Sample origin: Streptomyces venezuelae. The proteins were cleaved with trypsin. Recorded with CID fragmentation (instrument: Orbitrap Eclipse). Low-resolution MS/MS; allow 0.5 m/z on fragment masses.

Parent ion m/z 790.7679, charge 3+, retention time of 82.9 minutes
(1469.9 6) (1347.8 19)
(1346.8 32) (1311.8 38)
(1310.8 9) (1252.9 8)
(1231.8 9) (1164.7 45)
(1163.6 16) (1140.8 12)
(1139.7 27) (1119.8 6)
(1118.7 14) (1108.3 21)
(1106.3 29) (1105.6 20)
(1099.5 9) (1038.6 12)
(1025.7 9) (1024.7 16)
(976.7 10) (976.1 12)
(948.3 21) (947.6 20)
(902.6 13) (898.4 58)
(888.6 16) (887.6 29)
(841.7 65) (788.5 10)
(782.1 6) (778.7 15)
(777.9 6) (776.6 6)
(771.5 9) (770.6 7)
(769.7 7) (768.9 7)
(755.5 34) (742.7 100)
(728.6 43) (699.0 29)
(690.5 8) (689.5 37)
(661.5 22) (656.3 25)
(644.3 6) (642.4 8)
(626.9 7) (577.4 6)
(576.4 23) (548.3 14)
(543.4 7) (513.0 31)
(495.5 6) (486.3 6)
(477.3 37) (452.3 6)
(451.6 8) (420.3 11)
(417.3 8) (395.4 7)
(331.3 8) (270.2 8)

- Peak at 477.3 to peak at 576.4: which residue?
  A difference of 99.1 is observed; it matches valine (V), residue mass 99.1.

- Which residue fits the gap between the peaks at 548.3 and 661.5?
  The gap is 113.2, which matches leucine or isoleucine (L/I), residue mass 113.1.

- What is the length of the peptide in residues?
  Length: 20 residues.

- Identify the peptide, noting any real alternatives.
  1. (tmtpro)-DAGIQLSEIDHVVLVGGSTR (prob. 99%)

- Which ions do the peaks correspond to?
  y5 at 477.3, y6 at 576.4, y7 at 689.5, y8 at 788.5, y9 at 887.6, y10 at 1024.7, y10++ at 513.0, y11 at 1139.7, y12 at 1252.9, y12++ at 626.9, b3 at 548.3, b4 at 661.5, b4++ at 331.3, b6 at 902.6, b8 at 1118.7, b9 at 1231.8, b10 at 1346.8, b11++ at 742.7, b13++ at 841.7, b14++ at 898.4, b15++ at 947.6, y4 or b1 at 420.3, b5-H2O or y8-NH3 at 771.5, y19++ or b16++ at 976.1, y6 isotope at 577.4, y7 isotope at 690.5, y9 isotope at 888.6, y10 isotope at 1025.7, b8 isotope at 1119.8, y11 isotope at 1140.8, b10 isotope at 1347.8